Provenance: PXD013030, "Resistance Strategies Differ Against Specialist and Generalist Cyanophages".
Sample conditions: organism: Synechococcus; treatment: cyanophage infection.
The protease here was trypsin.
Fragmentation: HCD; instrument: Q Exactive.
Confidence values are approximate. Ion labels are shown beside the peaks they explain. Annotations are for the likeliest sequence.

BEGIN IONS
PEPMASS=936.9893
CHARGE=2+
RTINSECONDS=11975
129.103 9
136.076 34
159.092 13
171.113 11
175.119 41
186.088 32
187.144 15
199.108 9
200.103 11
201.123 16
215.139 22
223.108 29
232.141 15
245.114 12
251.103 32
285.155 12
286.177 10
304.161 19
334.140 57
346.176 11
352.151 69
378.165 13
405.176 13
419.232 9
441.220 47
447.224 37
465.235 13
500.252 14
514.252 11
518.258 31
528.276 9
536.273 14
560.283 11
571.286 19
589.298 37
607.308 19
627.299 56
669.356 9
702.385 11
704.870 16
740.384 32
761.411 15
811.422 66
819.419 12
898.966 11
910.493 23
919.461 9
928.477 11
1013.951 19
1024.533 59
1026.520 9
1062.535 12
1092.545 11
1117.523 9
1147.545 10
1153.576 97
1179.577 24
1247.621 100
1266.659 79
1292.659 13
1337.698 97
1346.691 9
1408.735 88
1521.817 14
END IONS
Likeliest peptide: not identified
Neutral mass: 1871.964 Da